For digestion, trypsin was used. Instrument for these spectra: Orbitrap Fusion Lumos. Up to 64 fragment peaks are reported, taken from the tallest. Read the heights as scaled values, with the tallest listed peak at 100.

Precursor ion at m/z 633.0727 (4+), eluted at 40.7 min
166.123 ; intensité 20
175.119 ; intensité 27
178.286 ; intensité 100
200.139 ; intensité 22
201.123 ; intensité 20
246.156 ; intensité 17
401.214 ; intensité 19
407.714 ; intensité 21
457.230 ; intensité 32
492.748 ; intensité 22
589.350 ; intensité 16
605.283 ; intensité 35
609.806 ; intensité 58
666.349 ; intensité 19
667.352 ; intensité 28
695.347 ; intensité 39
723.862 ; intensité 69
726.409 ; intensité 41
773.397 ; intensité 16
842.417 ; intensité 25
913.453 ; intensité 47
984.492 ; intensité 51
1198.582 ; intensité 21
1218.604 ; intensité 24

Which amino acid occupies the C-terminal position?
Arginine, R.

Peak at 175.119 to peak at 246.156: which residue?
Gap of 71.037 observed, consistent with residue mass 71.037 for alanine (A).

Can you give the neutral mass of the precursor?
2528.262 Da, from (m/z − 1.00728) × 4.

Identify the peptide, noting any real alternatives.
SPRPQEFAAVDLGSNSFHMVIAR
Chance of being right: 0.99

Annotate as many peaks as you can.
[(175.12, "y1"), (246.16, "y2"), (457.23, "b8(2+)"), (492.75, "b9(2+)"), (589.35, "y5"), (609.81, "y11(2+)"), (666.35, "y12(2+)"), (667.35, "a6"), (695.35, "b6"), (723.86, "y13(2+)"), (726.41, "y6"), (773.40, "y14(2+)"), (842.42, "b7"), (913.45, "b8"), (984.49, "b9"), (1198.58, "b11"), (1218.60, "y11")]

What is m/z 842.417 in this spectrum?
m/z 842.417 is labelled b7, which refers to the first 7 residues (SPRPQEF), charge 1+.

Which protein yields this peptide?
Exopolyphosphatase (ppx, P0AFL8), residues 7 to 29.